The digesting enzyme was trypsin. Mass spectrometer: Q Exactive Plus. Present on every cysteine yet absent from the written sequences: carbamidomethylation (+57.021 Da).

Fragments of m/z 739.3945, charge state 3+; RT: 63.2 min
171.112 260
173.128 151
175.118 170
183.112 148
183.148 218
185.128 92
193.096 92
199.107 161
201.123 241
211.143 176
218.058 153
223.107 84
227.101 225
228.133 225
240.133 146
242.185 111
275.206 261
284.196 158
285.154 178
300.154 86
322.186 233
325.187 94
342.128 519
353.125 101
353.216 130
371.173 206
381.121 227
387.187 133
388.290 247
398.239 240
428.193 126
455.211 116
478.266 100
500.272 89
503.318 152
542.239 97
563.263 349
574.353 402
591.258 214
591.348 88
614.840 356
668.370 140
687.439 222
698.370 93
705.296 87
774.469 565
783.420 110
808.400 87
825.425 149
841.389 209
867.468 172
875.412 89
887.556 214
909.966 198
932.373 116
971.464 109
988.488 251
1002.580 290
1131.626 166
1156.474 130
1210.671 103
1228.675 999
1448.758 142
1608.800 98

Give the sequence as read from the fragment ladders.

Precursor m/z 739.3945, charge 3+, neutral mass 2215.162 Da.

y series | from C-terminus | start H2O + H+ (19.018):
y2 275.206: +256.188 = possibly K + K
y3 388.290: +113.084 = L/I
y4 503.318: +115.028 = D
y5 574.353: +71.035 = A
y6 687.439: +113.086 = L/I
y7 774.469: +87.030 = S
y8 887.556: +113.087 = L/I
y9 1002.580: +115.024 = D
y10 1131.626: +129.046 = E
y11 1228.675: +97.049 = P
y13 1448.758: +220.083 = a gap that fits G + Y (order open)
y14 1608.800: +160.042 = C(+57.02)
The whole peptide (MH+) lies 607.37 above the last y ion, matching an unread stretch

b ions read from the N-terminal end; the starting point is a proton (1.007):
b2 171.112: +170.105 = a gap that fits A + V, or G + L/I (order open)
b3 284.196: +113.084 = L/I
b4 398.239: +114.043 = N
b ion 825.425: +427.186 = an unread stretch
b ion 988.488: +163.063 = Y

The complement of y 1608.800 lies 210.14 from b 398.239: a gap that fits L/I + P (order open)
The complement of y 1448.758 lies 57.01 from b 825.425: G

Combined: [170.105 Da]LN[210.14 Da]CGYPEDLSLADL[256.188 Da]. These steps give only the mass of each gap. L = Leu or Ile.

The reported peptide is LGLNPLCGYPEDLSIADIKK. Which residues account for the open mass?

LG weighs 170.106, for the gap of 170.105.
PL weighs 210.137, for the gap of 210.14.
KK weighs 256.190, for the gap of 256.188.
Its calculated mass is 2215.156 Da, and the precursor gives 2215.162.

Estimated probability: 99%
Ion assignments: 275.206 (y2) | 388.290 (y3) | 503.318 (y4) | 574.353 (y5) | 687.439 (y6) | 774.469 (y7) | 887.556 (y8) | 1002.580 (y9) | 1131.626 (y10) | 1228.675 (y11) | 614.840 (y11++) | 1448.758 (y13) | 1608.800 (y14) | 909.966 (y16++) | 171.112 (b2) | 284.196 (b3) | 398.239 (b4) | 825.425 (b8) | 988.488 (b9) | 1210.671 (y11-H2O) | 478.266 (b5-NH3) | 591.348 (b6-NH3) | 808.400 (b8-NH3) | 971.464 (b9-NH3) | 173.128 (internal LS-CO) | 183.112 (internal LS-H2O) | 183.148 (internal PL-CO) | 185.128 (internal IA) | 199.107 (internal PE-CO) | 201.123 (internal LS) | 211.143 (internal PL) | 218.058 (internal CG) | 227.101 (internal PE) | 228.133 (internal LN) | 242.185 (internal IK) | 285.154 (internal GLN) | 300.154 (internal IAD) | 325.187 (internal LNP) | 342.128 (internal PED) | 371.173 (internal PLC) | 381.121 (internal CGY) | 387.187 (internal SIAD) | 428.193 (internal PLCG) | 455.211 (internal PEDL) | 542.239 (internal PEDLS) | 591.258 (internal PLCGY)